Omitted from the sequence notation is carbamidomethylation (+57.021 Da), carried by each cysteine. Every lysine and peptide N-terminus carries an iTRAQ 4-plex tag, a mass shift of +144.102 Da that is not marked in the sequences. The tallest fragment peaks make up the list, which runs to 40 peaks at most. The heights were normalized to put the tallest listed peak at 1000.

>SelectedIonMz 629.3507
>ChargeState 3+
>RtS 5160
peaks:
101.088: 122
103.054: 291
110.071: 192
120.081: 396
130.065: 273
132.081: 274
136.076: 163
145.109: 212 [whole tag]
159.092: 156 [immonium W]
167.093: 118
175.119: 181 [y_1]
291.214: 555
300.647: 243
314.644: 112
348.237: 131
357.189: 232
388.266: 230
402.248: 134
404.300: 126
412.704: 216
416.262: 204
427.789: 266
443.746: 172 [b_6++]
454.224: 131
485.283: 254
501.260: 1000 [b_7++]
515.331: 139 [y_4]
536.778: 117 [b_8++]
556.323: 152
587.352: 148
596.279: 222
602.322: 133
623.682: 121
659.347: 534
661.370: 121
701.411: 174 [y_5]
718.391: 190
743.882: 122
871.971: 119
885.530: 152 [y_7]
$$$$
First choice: SVN(-nh3)GKEDAIWNLLR
Posterior probability: 35%
Measured neutral mass: 1885.030 Da

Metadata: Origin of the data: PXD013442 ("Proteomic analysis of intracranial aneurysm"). The analysed material came from Homo sapiens. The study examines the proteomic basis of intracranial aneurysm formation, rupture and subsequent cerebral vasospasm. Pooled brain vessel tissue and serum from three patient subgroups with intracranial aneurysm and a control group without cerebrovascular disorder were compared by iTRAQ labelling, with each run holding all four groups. The sample: material: brain vessel tissue; groups in itraq mix: control and three intracranial aneurysm subgroups (pooled). Protease for the digest: trypsin. Instrument and fragmentation method: LTQ Orbitrap, HCD.